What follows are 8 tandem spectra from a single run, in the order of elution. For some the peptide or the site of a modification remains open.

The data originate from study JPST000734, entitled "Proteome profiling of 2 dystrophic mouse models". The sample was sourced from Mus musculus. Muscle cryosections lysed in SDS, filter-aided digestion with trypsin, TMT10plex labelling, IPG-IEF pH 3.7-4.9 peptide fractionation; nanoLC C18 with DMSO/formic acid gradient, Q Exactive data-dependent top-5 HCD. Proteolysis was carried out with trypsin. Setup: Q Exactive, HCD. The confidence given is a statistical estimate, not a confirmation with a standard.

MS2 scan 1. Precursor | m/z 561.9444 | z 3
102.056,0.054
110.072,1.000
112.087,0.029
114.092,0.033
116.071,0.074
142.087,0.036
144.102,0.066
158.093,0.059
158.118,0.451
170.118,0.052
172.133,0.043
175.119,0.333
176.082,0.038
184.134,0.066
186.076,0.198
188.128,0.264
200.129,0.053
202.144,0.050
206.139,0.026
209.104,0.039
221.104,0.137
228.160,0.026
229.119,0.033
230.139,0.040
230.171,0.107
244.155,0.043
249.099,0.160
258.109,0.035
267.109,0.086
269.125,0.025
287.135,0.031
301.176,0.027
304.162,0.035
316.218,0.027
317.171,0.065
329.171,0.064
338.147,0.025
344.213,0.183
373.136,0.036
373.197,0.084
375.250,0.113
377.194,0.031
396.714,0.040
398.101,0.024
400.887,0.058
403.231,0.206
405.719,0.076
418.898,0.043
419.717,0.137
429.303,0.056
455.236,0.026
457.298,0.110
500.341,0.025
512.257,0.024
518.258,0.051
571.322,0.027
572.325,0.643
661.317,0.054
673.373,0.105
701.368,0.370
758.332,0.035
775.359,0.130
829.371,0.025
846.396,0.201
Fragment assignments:
110.072  imm. H
572.325  b3
701.368  b4
175.119  y1
403.231  y3
846.396  y7
344.213  b1
249.099  EH-H2O internal
419.717  b5++
775.359  y6
457.298  b2
230.171  cleaved tag
673.373  a4
267.109  EH internal
158.093  y1-NH3
429.303  a2
661.317  y5
102.056  imm. E
518.258  y4
209.104  HA internal
373.136  NE(+14.02)D internal
258.109  NE(+14.02) internal
758.332  y6-NH3
304.162  y2
229.119  ID internal
287.135  y2-NH3
112.087  imm. R-NH3
316.218  a1
455.236  b6++
829.371  y7-NH3
338.147  EHA internal
512.257  b7++
Assignment: (+229.16)-NIDEHANE(+14.02)DVER - 0.90
Theoretical neutral mass: 1682.8063 Da
Mass error: +3.0 ppm
Source protein: Ras-related protein Rab-10 (Rab10, P61027)
Position in protein: 106-117

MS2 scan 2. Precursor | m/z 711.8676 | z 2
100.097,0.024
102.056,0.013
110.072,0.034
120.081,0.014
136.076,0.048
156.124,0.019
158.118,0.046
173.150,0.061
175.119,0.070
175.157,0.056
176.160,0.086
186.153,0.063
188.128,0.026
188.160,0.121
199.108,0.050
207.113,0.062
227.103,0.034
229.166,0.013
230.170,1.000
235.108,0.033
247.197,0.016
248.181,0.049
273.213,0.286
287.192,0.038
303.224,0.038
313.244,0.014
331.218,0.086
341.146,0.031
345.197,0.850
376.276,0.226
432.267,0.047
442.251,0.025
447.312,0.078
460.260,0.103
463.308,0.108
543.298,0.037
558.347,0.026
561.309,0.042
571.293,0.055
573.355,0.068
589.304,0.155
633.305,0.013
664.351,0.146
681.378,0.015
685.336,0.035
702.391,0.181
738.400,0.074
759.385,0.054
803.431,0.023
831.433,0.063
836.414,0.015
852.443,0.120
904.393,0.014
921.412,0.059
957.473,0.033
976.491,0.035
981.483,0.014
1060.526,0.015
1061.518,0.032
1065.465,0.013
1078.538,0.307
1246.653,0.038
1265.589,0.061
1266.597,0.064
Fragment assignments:
230.170  cleaved tag
345.197  b1
1078.538  y7
376.276  y1
664.351  y3-NH3
852.443  y5
463.308  y2
738.400  y4
571.293  b3
543.298  a3
685.336  b4
1061.518  y7-NH3
341.146  PEN internal
442.251  b2
1060.526  y7-H2O
681.378  y3
981.483  y6
102.056  imm. E
Assignment: (+229.16)-DPENGW(+31.99)SK(+229.16) - 0.90
Theoretical neutral mass: 1421.7193 Da
Mass error: +1.0 ppm
Source protein: Kelch-like protein 31 (Klhl31, Q8BWA5)
Position in protein: 340-347

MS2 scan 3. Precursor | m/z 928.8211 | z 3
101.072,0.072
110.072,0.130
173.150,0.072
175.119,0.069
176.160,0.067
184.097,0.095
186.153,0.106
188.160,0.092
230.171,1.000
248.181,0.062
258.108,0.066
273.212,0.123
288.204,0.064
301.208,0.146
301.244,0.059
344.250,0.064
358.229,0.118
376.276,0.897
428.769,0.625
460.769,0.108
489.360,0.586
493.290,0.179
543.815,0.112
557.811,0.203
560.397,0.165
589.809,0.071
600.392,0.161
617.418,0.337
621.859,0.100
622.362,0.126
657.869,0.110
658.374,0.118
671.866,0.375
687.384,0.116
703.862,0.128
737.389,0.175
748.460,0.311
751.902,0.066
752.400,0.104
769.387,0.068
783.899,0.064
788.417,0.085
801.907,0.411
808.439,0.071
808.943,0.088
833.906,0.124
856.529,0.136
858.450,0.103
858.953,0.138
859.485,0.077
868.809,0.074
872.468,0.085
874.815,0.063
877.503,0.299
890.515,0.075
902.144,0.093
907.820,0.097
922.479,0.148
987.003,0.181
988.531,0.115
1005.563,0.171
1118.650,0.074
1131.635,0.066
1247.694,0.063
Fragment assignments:
230.171  cleaved tag
376.276  y1
489.360  y2
617.418  y3
748.460  y4
877.503  y5
1005.563  y6
600.392  y3-NH3
301.208  b1
856.529  b4-CH4SO
703.862  b7++
833.906  b9++
273.212  a1
988.531  y6-NH3
460.769  b4++
859.485  y5-H2O
1118.650  y7
101.072  imm. Q
589.809  b6++
769.387  b8++
1247.694  y8
Assignment: (+229.16)-AM(+15.99)K(+229.16)DEEK(+100.02)MELQEMQLK(+229.16) - 0.90
Theoretical neutral mass: 2783.4364 Da
Mass error: +1.8 ppm
Source protein: Tropomyosin beta chain (Tpm2, P58774)
Position in protein: 134-149

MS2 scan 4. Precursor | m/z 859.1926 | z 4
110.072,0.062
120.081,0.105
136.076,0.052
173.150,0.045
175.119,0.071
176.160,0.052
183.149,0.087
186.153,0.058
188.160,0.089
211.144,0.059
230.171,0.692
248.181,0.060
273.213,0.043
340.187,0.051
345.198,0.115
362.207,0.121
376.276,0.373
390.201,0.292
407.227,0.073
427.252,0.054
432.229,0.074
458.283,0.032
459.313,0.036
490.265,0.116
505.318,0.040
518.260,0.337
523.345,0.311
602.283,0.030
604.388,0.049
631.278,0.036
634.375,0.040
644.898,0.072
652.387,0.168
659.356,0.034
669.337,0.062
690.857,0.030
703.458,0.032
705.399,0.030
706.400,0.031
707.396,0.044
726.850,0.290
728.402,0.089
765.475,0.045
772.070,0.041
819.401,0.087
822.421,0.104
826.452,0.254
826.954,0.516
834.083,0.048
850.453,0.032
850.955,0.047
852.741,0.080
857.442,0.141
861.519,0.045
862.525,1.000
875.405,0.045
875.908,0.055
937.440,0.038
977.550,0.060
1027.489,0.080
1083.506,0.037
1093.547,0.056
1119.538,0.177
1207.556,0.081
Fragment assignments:
862.525  y5
230.171  cleaved tag
376.276  y1
518.260  b2
523.345  y2
390.201  b1
1119.538  b7
652.387  y3
857.442  b5
362.207  a1
490.265  a2
120.081  imm. F
728.402  b4
183.149  PI-CO internal
819.401  b17+++
977.550  y6
211.144  PI internal
875.908  b13++ iso1
136.076  imm. Y
340.187  PIE internal
765.475  y4
875.405  b13++
707.396  DYAK(+229.16) internal
772.070  y16+++
634.375  y3-H2O
659.356  AK(+229.16)DD internal
602.283  PIEFD internal
Assignment: (+229.16)-C(+57.02)QPIEFDSTGNRDYAK(+229.16)DDPLEFK(+229.16) at M+1 - 0.99
Theoretical neutral mass: 3431.7276 Da
Source protein: Integrin alpha-V (Itgav, P43406)
Position in protein: 97-119

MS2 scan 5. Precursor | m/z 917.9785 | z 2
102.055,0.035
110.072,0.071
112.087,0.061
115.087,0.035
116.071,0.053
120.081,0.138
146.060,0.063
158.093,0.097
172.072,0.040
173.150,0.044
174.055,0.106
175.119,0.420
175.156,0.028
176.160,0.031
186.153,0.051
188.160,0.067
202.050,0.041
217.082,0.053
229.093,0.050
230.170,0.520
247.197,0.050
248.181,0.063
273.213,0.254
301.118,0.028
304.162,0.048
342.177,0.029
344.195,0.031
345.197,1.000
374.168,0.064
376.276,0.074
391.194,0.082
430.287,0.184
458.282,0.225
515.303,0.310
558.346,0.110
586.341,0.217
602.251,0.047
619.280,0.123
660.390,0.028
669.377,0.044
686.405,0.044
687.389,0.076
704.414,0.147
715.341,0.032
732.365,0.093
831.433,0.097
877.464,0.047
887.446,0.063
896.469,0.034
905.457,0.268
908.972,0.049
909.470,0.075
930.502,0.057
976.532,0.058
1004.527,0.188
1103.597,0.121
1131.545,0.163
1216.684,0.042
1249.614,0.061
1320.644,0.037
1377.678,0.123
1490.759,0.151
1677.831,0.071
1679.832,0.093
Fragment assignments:
345.197  b1
230.170  cleaved tag
175.119  y1
458.282  b2
586.341  b3
430.287  a2
1490.759  y11
1377.678  y10
558.346  a3
158.093  y1-NH3
909.470  p-NH3++
110.072  imm. H
112.087  imm. R-NH3
1249.614  y9
908.972  p-H2O++
304.162  y2
102.055  imm. E
Assignment: (+229.16)-DLQIYSR(+14.02)QHM(+15.99)ER - 0.20 / (+229.16)-DLQIYSRQHM(+15.99)E(+14.02)R - 0.15 / other - 0.65
These differ only in where the modification sits.

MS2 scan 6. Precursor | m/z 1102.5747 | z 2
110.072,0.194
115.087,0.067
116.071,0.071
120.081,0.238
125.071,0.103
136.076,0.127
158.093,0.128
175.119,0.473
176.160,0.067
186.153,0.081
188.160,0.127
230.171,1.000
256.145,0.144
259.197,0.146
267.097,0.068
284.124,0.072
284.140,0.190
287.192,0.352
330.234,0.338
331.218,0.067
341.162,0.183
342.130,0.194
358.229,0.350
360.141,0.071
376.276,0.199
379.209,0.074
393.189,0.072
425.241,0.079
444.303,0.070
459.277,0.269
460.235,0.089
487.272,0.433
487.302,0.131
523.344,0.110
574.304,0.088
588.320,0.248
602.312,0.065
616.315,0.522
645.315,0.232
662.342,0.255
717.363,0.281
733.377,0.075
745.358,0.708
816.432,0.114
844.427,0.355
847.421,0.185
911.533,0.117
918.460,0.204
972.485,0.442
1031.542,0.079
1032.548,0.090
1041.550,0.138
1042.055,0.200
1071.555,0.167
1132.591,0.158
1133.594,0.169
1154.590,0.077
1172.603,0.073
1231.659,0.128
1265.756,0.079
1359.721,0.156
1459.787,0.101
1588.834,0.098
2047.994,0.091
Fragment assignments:
230.171  cleaved tag
745.358  b5
616.315  b4
175.119  y1
972.485  b7
487.272  b3
844.427  b6
287.192  b1
358.229  b2
330.234  a2
717.363  a5
459.277  a3
662.342  y5
588.320  a4
120.081  imm. F
645.315  y5-NH3
918.460  y9
284.140  PW internal
847.421  y8
341.162  PWG internal
1133.594  y11 iso1
1071.555  b8
1132.591  y11
1359.721  y13
259.197  a1
256.145  PW-CO internal
158.093  y1-NH3
1231.659  y12
816.432  a6
1032.548  y10 iso1
1031.542  y10
1154.590  b9-H2O
733.377  y6
379.209  y3
1172.603  b9
Assignment: (+229.16)-GAEEEVQVTLAGGAPWGFR at M+1 - 0.99
Theoretical neutral mass: 2202.1272 Da
Source protein: Synaptopodin 2-like protein (Synpo2l, Q8BWB1)
Position in protein: 2-20

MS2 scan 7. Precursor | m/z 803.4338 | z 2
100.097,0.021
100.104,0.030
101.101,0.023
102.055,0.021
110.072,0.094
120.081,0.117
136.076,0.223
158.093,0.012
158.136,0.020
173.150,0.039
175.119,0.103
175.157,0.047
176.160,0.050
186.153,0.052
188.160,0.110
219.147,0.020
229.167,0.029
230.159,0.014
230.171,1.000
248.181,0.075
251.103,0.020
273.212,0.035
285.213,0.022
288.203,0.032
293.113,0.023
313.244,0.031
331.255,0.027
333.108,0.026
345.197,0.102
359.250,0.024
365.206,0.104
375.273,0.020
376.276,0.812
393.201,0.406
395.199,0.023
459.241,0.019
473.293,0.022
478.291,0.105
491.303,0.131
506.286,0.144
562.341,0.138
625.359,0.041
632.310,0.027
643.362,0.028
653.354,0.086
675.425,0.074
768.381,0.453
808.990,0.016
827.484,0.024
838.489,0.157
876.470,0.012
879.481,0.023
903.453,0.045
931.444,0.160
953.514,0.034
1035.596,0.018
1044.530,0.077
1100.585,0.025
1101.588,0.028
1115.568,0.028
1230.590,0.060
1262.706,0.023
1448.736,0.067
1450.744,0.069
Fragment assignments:
230.171  cleaved tag
376.276  y1
768.381  b4
393.201  b1
136.076  imm. Y
931.444  b5
838.489  y5
506.286  b2
562.341  y3
491.303  y2
120.081  imm. F
478.291  a2
365.206  a1
653.354  b3
1044.530  b6
675.425  y4
1230.590  b8
903.453  a5
625.359  a3
953.514  y6
1115.568  b7
1101.588  y7 iso1
1100.585  y7
359.250  y1-NH3
473.293  y2-H2O
Assignment: (+229.16)-M(+31.99)LFDYLADK(+229.16) - 0.90
Theoretical neutral mass: 1604.8526 Da
Mass error: +0.3 ppm
Source protein: Eukaryotic translation initiation factor 3 subunit E (Eif3e, P60229)
Position in protein: 112-120

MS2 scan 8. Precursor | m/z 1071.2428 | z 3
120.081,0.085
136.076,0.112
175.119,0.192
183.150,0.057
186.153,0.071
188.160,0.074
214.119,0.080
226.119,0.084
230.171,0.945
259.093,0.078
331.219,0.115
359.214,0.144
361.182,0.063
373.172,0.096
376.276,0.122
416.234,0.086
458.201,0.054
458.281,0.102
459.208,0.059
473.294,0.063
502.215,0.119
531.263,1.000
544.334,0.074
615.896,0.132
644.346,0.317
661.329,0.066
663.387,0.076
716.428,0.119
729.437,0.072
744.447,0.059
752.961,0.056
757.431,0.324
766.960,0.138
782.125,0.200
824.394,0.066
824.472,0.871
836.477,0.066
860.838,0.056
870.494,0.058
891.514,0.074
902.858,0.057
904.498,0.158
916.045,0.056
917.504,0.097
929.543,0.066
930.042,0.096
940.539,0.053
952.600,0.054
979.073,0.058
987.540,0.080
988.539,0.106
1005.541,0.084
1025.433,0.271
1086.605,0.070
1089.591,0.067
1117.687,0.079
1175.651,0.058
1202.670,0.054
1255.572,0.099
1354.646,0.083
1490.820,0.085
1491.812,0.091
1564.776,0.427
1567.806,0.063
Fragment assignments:
531.263  b3
230.171  cleaved tag
824.472  b11++
1564.776  y13
757.431  b5
644.346  b4
1025.433  y8-NH3
175.119  y1
904.498  b6
359.214  b1
766.960  b10++
331.219  a1
136.076  imm. Y
1255.572  y10
930.042  b13++ iso1
416.234  b2
120.081  imm. F
1005.541  b7
1354.646  y11
987.540  b7-H2O
214.119  VN internal
544.334  AK(+229.16)D internal
729.437  a5
1086.605  b8-H2O
661.329  y6
929.543  b13++
824.394  y7
361.182  y3
473.294  K(+229.16)D internal
979.073  b14++
1175.651  b9
458.201  y4-NH3
Assignment: (+229.16)-EGDLLFTVAK(+229.16)DPIVNVW(+31.99)YSVNGER - 0.90
Theoretical neutral mass: 3210.6967 Da
Mass error: +3.1 ppm
Source protein: Eukaryotic translation initiation factor 3 subunit I (Eif3i, Q9QZD9)
Position in protein: 21-44